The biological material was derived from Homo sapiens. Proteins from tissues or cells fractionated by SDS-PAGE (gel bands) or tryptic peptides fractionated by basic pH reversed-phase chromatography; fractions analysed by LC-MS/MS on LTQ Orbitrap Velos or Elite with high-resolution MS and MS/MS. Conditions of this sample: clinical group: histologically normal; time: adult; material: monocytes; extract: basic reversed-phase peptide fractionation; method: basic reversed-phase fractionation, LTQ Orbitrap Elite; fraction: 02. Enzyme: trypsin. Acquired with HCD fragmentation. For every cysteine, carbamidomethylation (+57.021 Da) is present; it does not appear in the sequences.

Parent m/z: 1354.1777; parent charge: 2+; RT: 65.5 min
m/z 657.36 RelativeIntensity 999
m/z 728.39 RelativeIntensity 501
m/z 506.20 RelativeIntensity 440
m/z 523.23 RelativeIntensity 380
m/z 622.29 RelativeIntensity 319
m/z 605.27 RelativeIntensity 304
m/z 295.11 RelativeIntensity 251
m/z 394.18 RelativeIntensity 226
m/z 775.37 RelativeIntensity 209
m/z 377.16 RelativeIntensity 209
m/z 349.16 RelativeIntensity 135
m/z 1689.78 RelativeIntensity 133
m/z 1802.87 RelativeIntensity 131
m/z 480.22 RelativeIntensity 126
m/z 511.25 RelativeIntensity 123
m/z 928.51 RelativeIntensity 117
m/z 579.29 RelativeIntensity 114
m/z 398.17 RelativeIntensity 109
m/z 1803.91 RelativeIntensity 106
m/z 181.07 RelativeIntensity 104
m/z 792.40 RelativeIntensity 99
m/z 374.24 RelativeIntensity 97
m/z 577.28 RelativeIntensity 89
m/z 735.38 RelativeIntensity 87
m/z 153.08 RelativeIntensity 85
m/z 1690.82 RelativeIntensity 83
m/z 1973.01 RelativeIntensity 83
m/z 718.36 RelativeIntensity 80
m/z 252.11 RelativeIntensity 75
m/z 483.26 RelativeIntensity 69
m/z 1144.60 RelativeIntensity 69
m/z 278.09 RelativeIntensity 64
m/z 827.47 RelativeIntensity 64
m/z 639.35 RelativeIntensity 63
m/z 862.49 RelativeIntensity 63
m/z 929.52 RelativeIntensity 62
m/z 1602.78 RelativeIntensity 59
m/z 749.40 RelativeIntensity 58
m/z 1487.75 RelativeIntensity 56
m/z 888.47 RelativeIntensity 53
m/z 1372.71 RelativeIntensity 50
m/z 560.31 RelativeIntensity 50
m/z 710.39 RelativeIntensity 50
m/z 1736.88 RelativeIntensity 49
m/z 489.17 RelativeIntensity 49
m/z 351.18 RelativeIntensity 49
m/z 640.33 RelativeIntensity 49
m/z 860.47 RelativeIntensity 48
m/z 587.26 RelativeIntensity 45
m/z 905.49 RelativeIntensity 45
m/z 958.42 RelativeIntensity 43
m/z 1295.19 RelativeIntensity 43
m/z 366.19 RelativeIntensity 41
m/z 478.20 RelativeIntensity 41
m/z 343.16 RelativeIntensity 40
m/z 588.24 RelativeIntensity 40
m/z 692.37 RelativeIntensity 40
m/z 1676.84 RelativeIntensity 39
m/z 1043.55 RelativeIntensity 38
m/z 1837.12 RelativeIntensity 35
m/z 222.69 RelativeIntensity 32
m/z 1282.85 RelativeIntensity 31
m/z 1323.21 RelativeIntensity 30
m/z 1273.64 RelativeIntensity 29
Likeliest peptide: [+43.0058]-HNVEVLGILSDDVETDTVAPGENLK (confidence 99%)
Modifications: carbamylation on the N-terminus; Formula: C115H187N31O44; Calculated monoisotopic mass: 2706.3348 Da; Intensity explained: 77%; Bond coverage: 20 of 24; Source protein: Eukaryotic peptide chain release factor GTP-binding subunit ERF3A (GSPT1, P15170); Protein positions: 339-363; Measured neutral mass: 2706.341 Da; Order not shown by the fragments: S10-D11, G21-E22, N23-K25
Marked peaks: 374.24 is y_3; 560.31 is y_5; 657.36 is y_6; 728.39 is y_7; 827.47 is y_8; 928.51 is y_9; 1043.55 is y_10; 1144.60 is y_11; 1273.64 is y_12; 1372.71 is y_13; 1487.75 is y_14; 1689.78 is y_16; 1802.87 is y_17; 181.07 is b_1; 295.11 is b_2; 394.18 is b_3; 523.23 is b_4; 622.29 is b_5; 735.38 is b_6; 792.40 is b_7; 905.49 is b_8; 639.35 is y_6-H2O; 640.33 is y_6-NH3; 710.39 is y_7-H2O; 278.09 is b_2-NH3; 377.16 is b_3-NH3; 506.20 is b_4-NH3; 605.27 is b_5-NH3; 718.36 is b_6-NH3; 775.37 is b_7-NH3; 888.47 is b_8-NH3; 153.08 is a_1; 366.19 is a_3; 343.16 is int. NVE; 398.17 is int. PGEN; 511.25 is int. PGENL